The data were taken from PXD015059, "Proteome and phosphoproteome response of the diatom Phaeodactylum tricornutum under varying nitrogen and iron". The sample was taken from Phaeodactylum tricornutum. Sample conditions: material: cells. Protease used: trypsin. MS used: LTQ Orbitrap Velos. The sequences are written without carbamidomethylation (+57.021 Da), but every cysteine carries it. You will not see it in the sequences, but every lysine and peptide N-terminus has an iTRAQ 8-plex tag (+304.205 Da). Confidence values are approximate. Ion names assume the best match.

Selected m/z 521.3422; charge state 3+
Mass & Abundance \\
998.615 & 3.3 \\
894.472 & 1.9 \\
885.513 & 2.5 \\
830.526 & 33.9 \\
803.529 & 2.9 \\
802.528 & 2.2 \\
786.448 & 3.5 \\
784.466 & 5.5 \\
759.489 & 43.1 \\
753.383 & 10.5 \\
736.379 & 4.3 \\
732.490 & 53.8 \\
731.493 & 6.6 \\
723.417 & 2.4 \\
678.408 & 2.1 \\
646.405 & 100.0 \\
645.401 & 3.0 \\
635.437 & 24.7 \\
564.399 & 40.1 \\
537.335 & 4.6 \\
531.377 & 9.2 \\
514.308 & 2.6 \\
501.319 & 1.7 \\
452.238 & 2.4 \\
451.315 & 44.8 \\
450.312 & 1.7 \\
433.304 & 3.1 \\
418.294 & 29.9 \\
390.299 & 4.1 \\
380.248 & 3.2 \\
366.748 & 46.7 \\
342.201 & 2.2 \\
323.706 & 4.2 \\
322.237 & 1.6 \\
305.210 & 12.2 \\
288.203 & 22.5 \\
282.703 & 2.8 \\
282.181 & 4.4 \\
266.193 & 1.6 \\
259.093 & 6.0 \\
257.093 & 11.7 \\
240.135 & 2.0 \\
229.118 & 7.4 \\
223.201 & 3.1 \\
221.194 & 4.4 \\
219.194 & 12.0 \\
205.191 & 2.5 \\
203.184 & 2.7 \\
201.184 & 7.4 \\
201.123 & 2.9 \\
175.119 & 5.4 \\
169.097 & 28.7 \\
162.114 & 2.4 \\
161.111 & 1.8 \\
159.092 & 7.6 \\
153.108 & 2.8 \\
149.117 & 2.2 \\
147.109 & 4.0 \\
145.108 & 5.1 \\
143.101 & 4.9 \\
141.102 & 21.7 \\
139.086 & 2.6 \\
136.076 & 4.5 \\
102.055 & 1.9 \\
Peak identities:
ion	m/z
y1	451.315
y2	564.399
y2++	282.703
y3	635.437
y4	732.490
y4++	366.748
y5	803.529
b1	418.294
b2	531.377
b3	646.405
b4	759.489
b5	830.526
b7	998.615
y1-H2O	433.304
a1	390.299
a4	731.493
a5	802.528
int. AP-CO	141.102
int. AP	169.097
int. LD-CO	201.123
int. LD	229.118
int. APA	240.135
int. LAP	282.181
int. LDL	342.201
intact tag	305.210
Best candidate: ILDLAPALK, probability 0.99
Mods: only the fixed ones
Calculated monoisotopic mass: 1561.0064 Da
Mass error: -1.1 ppm
Explained intensity: 75%
Bonds covered: 8 of 8
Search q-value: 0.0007
Source protein: F-box domain-containing protein (PHATRDRAFT_43416, B7FS61)
Position in protein: 471-479
Taxon: Phaeodactylum tricornutum
Measured neutral mass: 1561.005 Da